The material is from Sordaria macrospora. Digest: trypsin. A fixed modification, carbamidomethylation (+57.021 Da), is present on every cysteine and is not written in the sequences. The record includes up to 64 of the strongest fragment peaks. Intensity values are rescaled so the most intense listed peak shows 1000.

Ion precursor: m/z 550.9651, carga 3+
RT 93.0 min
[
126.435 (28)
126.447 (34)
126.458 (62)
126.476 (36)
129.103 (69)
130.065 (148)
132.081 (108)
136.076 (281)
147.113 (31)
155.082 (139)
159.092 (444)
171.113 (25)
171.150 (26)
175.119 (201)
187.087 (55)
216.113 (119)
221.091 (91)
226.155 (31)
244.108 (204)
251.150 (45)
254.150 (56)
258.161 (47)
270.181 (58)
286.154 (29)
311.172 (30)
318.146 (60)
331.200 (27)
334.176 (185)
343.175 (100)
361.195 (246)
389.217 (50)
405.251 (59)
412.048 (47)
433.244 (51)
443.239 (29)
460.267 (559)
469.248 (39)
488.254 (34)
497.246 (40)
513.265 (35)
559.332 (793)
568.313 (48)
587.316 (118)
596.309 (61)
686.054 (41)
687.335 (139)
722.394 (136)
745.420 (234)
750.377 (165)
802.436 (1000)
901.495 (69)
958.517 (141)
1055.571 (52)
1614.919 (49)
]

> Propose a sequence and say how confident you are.
YGLVYPGVGWVVWR - 0.99

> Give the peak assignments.
802.44 y6, 559.33 y4, 460.27 y3, 159.09 W immonium, 136.08 Y immonium, 361.20 y2, 745.42 y5, 244.11 int GW, 175.12 y1, 334.18 b3, 750.38 b7, 958.52 y8, 155.08 int PG, 216.11 int GW-CO, 343.18 int VGW, 221.09 b2, 901.50 y7, 596.31 b5, 318.15 int YPG, 405.25 a4, 270.18 int GLV, 254.15 int PGV, 1055.57 y9, 433.24 b4, 568.31 a5, 258.16 int WV-CO, 497.25 int PGVGW, 311.17 int PGVG, 286.15 int WV, 443.24 y3-NH3, 171.11 int GL

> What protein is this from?
Glutamate decarboxylase (SMACR_12755, A0A8S8ZNC3), residues 302 to 315.

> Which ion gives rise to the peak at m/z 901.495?
At m/z 901.495: y7, corresponding to the last 7 residues (VGWVVWR), charge 1+.

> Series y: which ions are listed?
y1, y2, y3, y4, y5, y6, y7, y8 and y9.